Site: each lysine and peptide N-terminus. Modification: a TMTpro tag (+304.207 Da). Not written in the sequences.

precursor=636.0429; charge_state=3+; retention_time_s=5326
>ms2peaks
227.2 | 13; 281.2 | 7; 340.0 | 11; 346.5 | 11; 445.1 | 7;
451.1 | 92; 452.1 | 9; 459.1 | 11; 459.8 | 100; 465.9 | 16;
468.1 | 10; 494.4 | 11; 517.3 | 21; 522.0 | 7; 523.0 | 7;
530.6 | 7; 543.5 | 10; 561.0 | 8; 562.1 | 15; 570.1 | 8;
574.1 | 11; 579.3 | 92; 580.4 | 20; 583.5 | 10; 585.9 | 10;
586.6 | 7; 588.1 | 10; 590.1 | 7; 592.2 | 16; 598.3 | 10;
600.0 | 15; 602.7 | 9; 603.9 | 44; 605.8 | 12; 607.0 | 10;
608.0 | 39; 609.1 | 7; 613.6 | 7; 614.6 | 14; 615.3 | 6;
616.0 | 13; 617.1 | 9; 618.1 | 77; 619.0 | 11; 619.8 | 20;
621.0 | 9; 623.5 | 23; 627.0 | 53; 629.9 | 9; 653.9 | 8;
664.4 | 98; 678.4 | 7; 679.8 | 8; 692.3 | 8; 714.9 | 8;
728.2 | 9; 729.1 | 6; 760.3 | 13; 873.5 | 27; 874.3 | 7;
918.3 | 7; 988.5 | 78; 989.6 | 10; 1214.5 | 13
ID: LNVELDPEIQK
Conf.: 50%
Other contenders: LNVEIDPEIQK (confidence 50%)
Measured neutral mass: 1905.107 Da
Peaks accounted for (best match):
| m/z | ion |
|---|---|
| 451.1 | y(1) |
| 452.1 | y(1) M+1 |
| 459.8 | y(5)^2 |
| 517.3 | y(6)^2 |
| 543.5 | b(7)^2 |
| 574.1 | y(7)^2 |
| 579.3 | y(2) |
| 580.4 | y(2) M+1 |
| 608.0 | b(8)^2 |
| 664.4 | b(9)^2 |
| 692.3 | y(3) |
| 728.2 | b(10)^2 |
| 760.3 | b(4) |
| 873.5 | b(5) |
| 874.3 | b(5) M+1 |
| 918.3 | y(5) |
| 988.5 | b(6) |
| 989.6 | b(6) M+1 |
| 1214.5 | b(8) |

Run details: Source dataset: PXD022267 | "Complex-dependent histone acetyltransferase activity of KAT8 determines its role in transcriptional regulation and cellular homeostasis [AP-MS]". The sample is from Homo sapiens. The study examines how the acetyltransferase KAT8 acts within the NSL and MSL complexes in human cells. For this interactome part, FLAG-tagged NSL complex members (KANSL2, KANSL3, KAT8) were immunoprecipitated from THP-1 cells and compared with parental THP-1 cells, four replicates each, multiplexed with TMTpro. Conditions of this sample: strain: THP-1; material: cells, anti-FLAG immunoprecipitate; treatment: anti-FLAG pull-down; mixed bait: parental, FLAG-KANSL2, FLAG-KANSL3, FLAG-KAT8. Proteolytic enzyme: trypsin. Mass spectrometer: Orbitrap Fusion Lumos. Fragmentation method: CID. Low-resolution MS/MS; allow 0.5 m/z on fragment masses.